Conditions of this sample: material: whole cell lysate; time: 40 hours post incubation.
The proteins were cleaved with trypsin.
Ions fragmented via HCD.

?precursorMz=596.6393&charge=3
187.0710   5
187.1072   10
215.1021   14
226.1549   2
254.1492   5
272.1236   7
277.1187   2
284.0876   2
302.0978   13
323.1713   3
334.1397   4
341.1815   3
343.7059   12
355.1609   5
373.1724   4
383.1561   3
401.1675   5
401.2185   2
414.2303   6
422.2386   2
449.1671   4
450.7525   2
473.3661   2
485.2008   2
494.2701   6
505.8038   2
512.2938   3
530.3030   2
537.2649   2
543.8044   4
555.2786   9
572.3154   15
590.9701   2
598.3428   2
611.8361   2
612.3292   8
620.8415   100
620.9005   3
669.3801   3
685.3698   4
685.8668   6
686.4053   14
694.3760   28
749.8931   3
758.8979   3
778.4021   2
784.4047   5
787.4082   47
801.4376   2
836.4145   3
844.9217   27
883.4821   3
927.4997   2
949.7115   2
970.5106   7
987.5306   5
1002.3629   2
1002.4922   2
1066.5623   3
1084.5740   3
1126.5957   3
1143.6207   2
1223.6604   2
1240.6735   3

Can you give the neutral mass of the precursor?
The value is 1786.896 Da, the product of (m/z − 1.00728) and 3.

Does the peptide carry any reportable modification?
Nope.

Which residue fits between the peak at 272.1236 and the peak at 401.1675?
The match is glutamate (E): gap 129.0439, residue mass 129.0426.

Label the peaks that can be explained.
y7+: 686.4053
y7++: 343.7059
y8+: 801.4376
y8++: 401.2185
y9++: 450.7525
y10+: 987.5306
y10++: 494.2701
y11++: 543.8044
y12+: 1143.6207
y12++: 572.3154
y13+: 1240.6735
y13++: 620.8415
y14++: 694.3760
y15++: 758.8979
y16++: 787.4082
y17++: 844.9217
b2+: 215.1021
b3+: 272.1236
b4+: 401.1675
y6-NH3+: 598.3428
y7-NH3+: 669.3801
y8-NH3+: 784.4047
y9-NH3+: 883.4821
y10-NH3+: 970.5106
y12-NH3+: 1126.5957
y13-NH3+: 1223.6604
y13-H2O++: 611.8361
y13-NH3++: 612.3292
y14-H2O++: 685.3698
y14-NH3++: 685.8668
y15-H2O++: 749.8931
y16-H2O++: 778.4021
y17-NH3++: 836.4145
b4-H2O+: 383.1561
a2+: 187.1072
a4+: 373.1724
p-NH3+++: 590.9701
internal GE: 187.0710
internal PGV: 254.1492
internal EF: 277.1187
internal DGE-H2O: 284.0876
internal DGE: 302.0978
internal GEF: 334.1397
internal PGVS: 341.1815
internal DGEF: 449.1671
internal PGVSVD: 555.2786

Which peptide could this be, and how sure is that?
VDGEFPGVSVDAGGGLRR
How sure: confident

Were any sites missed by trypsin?
No cut occurred after R17, so the count is 1.

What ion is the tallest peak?
What appears at m/z 620.8415 is y13++, namely the last 13 residues (PGVSVDAGGGLRR), charge 2+.

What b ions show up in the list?
b2, b3 and b4.